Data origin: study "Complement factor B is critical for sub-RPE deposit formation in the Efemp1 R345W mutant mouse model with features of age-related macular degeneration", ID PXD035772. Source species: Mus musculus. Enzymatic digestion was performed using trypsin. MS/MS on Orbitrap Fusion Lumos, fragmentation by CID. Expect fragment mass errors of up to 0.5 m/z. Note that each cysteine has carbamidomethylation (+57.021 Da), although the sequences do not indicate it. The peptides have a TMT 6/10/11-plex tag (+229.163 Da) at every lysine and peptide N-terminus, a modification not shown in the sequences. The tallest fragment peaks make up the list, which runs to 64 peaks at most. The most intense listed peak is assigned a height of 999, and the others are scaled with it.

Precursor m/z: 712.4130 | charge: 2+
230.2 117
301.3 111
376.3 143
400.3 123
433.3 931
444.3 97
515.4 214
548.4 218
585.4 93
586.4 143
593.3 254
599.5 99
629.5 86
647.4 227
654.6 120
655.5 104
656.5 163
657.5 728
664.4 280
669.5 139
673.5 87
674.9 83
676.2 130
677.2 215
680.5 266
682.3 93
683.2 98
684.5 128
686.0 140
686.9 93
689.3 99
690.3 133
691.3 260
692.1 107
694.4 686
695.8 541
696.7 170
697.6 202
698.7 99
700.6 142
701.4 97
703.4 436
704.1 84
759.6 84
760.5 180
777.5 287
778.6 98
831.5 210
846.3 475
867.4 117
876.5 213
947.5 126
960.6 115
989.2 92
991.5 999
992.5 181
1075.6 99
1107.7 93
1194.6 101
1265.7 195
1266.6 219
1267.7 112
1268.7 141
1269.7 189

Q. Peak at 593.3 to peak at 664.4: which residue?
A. The difference is 71.1, which corresponds to alanine (A), residue mass 71.0.

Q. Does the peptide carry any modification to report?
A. Modifications to report: none.

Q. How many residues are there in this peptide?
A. Length: 9 residues.

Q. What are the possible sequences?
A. SFEALVDGK
Estimated probability: 0.99

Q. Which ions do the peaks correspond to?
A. 991.5 (b7), 433.3 (y2), 703.4 (prec-H2O^2), 777.5 (b5), 664.4 (b4), 593.3 (b3), 647.4 (y4), 548.4 (y3), 876.5 (b6), 831.5 (y6), 992.5 (b7 isotope), 760.5 (y5), 376.3 (y1), 960.6 (y7), 778.6 (b5 isotope), 1107.7 (y8)

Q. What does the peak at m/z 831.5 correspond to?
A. That peak, m/z 831.5, is y6: the last 6 residues (ALVDGK), charge 1+.